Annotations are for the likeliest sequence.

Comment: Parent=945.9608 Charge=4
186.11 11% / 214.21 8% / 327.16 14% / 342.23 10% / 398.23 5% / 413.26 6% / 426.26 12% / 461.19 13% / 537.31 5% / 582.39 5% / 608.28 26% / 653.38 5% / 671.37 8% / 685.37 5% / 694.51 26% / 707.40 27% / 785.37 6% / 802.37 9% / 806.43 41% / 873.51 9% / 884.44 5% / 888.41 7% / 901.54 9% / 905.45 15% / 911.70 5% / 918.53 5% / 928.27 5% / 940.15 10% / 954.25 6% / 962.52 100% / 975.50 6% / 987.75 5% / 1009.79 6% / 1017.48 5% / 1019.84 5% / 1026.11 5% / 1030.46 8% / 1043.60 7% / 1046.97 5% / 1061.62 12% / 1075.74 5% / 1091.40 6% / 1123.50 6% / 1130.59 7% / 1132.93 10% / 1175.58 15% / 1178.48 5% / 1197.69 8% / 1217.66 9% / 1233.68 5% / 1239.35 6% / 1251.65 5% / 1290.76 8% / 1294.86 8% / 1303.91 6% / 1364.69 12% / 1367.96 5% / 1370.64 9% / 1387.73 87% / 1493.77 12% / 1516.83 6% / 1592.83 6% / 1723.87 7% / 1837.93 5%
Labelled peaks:
mz,ion
461.19,y4
608.28,y5 +F
707.40,y6 +V
806.43,y7 +V
905.45,y8 +V
962.52,y9 +G
1061.62,y10 +V
1175.58,y11 +N
1290.76,y12 +D
1387.73,y13 +P
694.51,y13 2+
1516.83,y14 +E
1130.59,y21 2+
214.21,b2 +NV
342.23,b3 +Q
413.26,b4 +A
671.37,b6 +EE
802.37,b7 +M
901.54,b8 +V
1030.46,b9 +E
1837.93,b17
1132.93,b21 2+
1197.69,b22 2+ +E
1303.91,b24 2+ +PD
888.41,y8-NH3
1043.60,y10-H2O
1370.64,y13-NH3
653.38,b6-H2O
785.37,b7-NH3
884.44,b8-NH3
186.11,a2
873.51,a8
1493.77,a14
Top candidate: NVQAEEMVEFSSGLKGMSLNLEPDNVGVVVFGNDR - confident
PTMs: none
Theoretical neutral mass: 3779.8135 Da
Explained intensity: 73%
Bonds covered: 20 of 34
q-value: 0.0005
Protein's organism: Pogona vitticeps

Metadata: organism=Pogona vitticeps. Proteolysis: trypsin. The measurements were made on Orbitrap Fusion Lumos. Fragments were measured at unit resolution, so match them within 0.5 m/z.